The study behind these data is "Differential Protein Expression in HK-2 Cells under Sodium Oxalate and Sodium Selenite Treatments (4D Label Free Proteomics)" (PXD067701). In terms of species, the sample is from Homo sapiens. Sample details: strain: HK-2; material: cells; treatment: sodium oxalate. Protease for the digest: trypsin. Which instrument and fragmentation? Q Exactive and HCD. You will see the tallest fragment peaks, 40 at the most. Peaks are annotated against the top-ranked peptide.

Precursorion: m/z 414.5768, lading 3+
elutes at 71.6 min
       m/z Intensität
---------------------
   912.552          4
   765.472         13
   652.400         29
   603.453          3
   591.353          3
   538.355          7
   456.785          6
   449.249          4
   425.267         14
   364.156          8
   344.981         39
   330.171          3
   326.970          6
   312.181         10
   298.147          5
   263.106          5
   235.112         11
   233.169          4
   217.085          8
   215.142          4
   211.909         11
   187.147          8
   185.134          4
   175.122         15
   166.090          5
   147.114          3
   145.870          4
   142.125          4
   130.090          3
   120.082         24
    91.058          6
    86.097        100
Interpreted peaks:
ion	m/z
y1 +R	175.122
y2 +H	312.181
y3 +L	425.267
y4 +I	538.355
y5 +N	652.400
y6 +I	765.472
y7 +F	912.552
y7²⁺	456.785
b2 +IT	215.142
b3 +D	330.171
a2	187.147
internal-TD	217.085
internal-DF-CO	235.112
internal-DF	263.106
internal-TDF	364.156
imm L/I	86.097
imm F	120.082
Interpretation: ITDFINILHR, probability 99%
Chemical formula: C57H92N16O15 | Monoisotopic mass: 1240.6928 Da | Matched intensity: 72% | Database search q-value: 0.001 | Termini: one end was not made by the enzyme